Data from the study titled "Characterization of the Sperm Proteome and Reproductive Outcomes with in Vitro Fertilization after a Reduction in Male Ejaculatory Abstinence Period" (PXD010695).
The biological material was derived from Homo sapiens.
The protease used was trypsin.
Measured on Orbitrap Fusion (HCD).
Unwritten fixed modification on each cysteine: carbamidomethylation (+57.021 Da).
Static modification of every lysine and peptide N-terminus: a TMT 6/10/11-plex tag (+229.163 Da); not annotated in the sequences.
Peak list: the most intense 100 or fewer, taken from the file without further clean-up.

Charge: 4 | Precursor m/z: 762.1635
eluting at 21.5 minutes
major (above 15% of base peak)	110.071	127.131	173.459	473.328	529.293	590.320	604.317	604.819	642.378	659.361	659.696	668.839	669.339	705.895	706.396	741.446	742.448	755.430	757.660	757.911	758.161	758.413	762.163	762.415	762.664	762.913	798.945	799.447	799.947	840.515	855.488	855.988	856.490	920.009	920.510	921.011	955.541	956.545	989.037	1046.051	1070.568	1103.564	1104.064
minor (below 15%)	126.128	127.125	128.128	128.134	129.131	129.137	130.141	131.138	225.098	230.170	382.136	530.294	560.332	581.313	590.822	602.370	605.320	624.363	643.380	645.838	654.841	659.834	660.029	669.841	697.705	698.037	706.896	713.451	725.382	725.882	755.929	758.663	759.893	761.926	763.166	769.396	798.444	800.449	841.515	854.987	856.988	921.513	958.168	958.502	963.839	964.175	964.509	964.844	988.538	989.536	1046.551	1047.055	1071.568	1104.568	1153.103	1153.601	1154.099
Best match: NGQLVVDN(+0.98)HEISVYQCKEPK
Certainty: confident
Molecular formula: C125[13C]12H220N31[15N]3O41S
Source protein: Glyceraldehyde-3-phosphate dehydrogenase, testis-specific (GAPDHS, O14556)
Residues: 135-154
Protein's organism: Homo sapiens
Measured neutral mass: 3044.625 Da
Stretches of unproven order: N1-Q3, C16-K17, P19-K20
Fragment matches:
- precursor++++ isotope, 762.415
- y9++, 798.945
- y11++, 920.009
- y10++, 855.488
- precursor++++, 762.163
- y9++ isotope, 799.447
- precursor-NH3++++, 757.911
- precursor++++ 2nd isotope, 762.664
- y11++ isotope, 920.510
- precursor++++ 3rd isotope, 762.913
- y10++ isotope, 855.988
- b5, 741.446
- b4, 642.378
- b7, 955.541
- precursor-H2O++++, 757.660
- b9++, 604.317
- b10++, 668.839
- precursor-NH3++++ isotope, 758.161
- y11++ 2nd isotope, 921.011
- y7++, 705.895
- precursor-NH3++++ 2nd isotope, 758.413
- b8, 1070.568
- y2, 473.328
- b3, 529.293
- b6, 840.515
- y10++ 2nd isotope, 856.490
- y9++ 2nd isotope, 799.947
- b10++ isotope, 669.339
- b9++ isotope, 604.819
- y7++ isotope, 706.396
- reporter, 127.131
- y14++ isotope, 1104.064
- b7 isotope, 956.545
- b5 isotope, 742.448
- y12+++, 659.361
- y12+++ isotope, 659.696
- y14++, 1103.564
- y8++, 755.430
- immonium H, 110.071
- y12++ isotope, 989.037
- y13++, 1046.051
- y13++ isotope, 1046.551
- y8++ isotope, 755.929
- y12++, 988.538
- b4 isotope, 643.380
- y11++ 3rd isotope, 921.513
- reporter, 128.134
- b8 isotope, 1071.568
- precursor-NH3++++ 3rd isotope, 758.663
- y7++ 2nd isotope, 706.896
- reporter, 129.137
- b10-H2O++, 659.834
- y15++, 1153.103
- y9++ 3rd isotope, 800.449
- y12+++ 2nd isotope, 660.029
- b6 isotope, 841.515
- whole tag, 230.170
- y6++, 624.363
- y13+++, 697.705
- b11++, 725.382
- b10++ 2nd isotope, 669.841
- reporter, 127.125
- reporter, 128.128
- y14++ 2nd isotope, 1104.568
- y10++ 3rd isotope, 856.988
- reporter, 131.138
- reporter, 129.131
- y13+++ isotope, 698.037
- reporter, 126.128
- int. N(+0.98)HE, 382.136
- b12-H2O++, 759.893
- y15++ isotope, 1153.601
- b11++ isotope, 725.882
- y15++ 2nd isotope, 1154.099
- b9++ 2nd isotope, 605.320
- y12++ 2nd isotope, 989.536
- y5++, 560.332
- y13++ 2nd isotope, 1047.055
- a5, 713.451
- reporter, 130.141
- b3 isotope, 530.294
- y3, 602.370